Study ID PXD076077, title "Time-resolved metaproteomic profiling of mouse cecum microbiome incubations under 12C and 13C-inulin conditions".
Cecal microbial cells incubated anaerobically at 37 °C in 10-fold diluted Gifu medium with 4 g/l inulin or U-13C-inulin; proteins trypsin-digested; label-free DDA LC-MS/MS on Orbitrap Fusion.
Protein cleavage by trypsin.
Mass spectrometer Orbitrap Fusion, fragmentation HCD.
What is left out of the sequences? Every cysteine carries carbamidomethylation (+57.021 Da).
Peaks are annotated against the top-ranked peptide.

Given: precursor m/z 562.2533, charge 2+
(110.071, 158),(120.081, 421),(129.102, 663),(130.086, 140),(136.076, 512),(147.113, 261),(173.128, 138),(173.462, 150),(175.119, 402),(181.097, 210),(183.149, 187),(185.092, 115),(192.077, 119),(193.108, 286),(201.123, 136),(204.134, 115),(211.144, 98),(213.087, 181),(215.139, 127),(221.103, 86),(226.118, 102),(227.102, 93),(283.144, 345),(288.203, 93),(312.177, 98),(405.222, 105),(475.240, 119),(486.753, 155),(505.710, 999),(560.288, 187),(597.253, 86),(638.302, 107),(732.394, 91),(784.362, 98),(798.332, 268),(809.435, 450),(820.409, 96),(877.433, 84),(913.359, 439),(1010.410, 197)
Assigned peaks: 175.119 -> y1, 312.177 -> y2, 475.240 -> y3, 638.302 -> y4, 798.332 -> y5, 913.359 -> y6, 1010.410 -> y7, 505.710 -> y7^2, 211.144 -> b2, 183.149 -> a2, 185.092 -> int(PD-CO), 213.087 -> int(PD), 110.071 -> immonium H, 136.076 -> immonium Y
Putative IDs:
#1 LPDCYYHR	0.99
Chemical formula: C50H70N14O14S; Theoretical neutral mass: 1122.4917 Da; Explained intensity: 44%; Backbone bonds with an ion: 7 of 7; Measured neutral mass: 1122.492 Da